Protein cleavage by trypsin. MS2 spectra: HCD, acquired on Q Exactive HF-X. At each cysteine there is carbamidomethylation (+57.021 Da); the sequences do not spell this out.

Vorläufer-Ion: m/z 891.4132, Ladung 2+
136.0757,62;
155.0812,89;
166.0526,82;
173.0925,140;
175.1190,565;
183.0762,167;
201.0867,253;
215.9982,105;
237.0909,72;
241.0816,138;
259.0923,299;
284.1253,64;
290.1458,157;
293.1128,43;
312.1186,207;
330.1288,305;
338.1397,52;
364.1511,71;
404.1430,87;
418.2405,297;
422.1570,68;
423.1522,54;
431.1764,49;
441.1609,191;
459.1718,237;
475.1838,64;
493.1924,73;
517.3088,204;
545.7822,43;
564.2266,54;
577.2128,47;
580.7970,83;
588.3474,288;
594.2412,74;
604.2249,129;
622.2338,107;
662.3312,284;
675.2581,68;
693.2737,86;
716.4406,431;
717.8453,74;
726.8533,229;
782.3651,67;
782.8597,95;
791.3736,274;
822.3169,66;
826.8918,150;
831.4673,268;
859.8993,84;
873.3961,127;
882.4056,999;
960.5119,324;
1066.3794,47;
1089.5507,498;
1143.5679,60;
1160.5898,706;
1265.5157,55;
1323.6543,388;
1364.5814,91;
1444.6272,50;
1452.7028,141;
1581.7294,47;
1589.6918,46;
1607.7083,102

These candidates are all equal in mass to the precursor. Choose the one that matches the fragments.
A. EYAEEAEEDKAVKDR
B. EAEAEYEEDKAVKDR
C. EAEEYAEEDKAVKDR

EAEEYAEEDKAVKDR, candidate C. Matched fragment ions of the b and y series: 22 for A, 22 for B and 28 for C.

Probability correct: 0.99
Peaks accounted for:
imm Y: 136.0757
a2: 173.0925
y1: 175.1190
b2-H2O: 183.0762
b2: 201.0867
internal-EE-H2O: 241.0816
internal-EE: 259.0923
y2: 290.1458
internal-EY: 293.1128
b3-H2O: 312.1186
b3: 330.1288
internal-EYA: 364.1511
internal-EEY-H2O: 404.1430
y3: 418.2405
internal-EEY: 422.1570
a4: 431.1764
b4-H2O: 441.1609
b4: 459.1718
internal-AEEY: 493.1924
y4: 517.3088
y10 2+: 580.7970
y5: 588.3474
a5: 594.2412
b5-H2O: 604.2249
b5: 622.2338
y11 2+: 662.3312
b6-H2O: 675.2581
b6: 693.2737
y6: 716.4406
y12-H2O 2+: 717.8453
y12 2+: 726.8533
y13-H2O 2+: 782.3651
y13-NH3 2+: 782.8597
y13 2+: 791.3736
b7: 822.3169
y14 2+: 826.8918
y7: 831.4673
prec-H2O 2+: 882.4056
y8: 960.5119
b9: 1066.3794
y9: 1089.5507
y10-NH3: 1143.5679
y10: 1160.5898
b11: 1265.5157
y11: 1323.6543
b12: 1364.5814
y12: 1452.7028
y13: 1581.7294
b14-H2O: 1589.6918
b14: 1607.7083